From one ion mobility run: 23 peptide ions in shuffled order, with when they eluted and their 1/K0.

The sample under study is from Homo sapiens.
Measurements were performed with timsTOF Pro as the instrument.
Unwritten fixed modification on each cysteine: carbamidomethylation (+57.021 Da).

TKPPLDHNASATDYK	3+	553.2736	21.7	0.817
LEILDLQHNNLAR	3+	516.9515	58.5	0.880
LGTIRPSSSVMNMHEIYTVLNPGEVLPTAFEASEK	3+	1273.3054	93.2	1.184
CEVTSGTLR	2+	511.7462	24.0	0.842
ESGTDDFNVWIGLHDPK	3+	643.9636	69.1	0.931
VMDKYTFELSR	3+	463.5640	46.5	0.810
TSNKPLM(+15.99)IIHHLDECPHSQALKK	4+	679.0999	33.8	0.927
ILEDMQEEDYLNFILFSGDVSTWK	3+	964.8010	103.9	1.164
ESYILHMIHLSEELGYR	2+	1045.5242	84.1	1.249
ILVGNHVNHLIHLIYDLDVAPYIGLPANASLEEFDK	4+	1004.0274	104.5	1.010
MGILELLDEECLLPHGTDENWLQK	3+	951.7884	103.6	1.035
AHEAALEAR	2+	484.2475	7.6	0.827
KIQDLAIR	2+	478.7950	30.4	0.839
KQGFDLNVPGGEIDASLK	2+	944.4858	64.0	1.164
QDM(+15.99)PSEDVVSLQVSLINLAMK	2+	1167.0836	102.0	1.299
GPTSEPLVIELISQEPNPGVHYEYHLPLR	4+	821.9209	90.6	1.019
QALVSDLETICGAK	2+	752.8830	61.1	1.035
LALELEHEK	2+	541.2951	35.0	0.907
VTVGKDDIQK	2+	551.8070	21.1	0.888
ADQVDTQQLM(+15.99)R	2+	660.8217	28.5	0.967
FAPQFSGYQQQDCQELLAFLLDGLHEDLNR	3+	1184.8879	107.3	1.310
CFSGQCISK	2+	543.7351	23.9	0.865
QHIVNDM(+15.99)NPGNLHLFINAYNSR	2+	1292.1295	57.6	1.326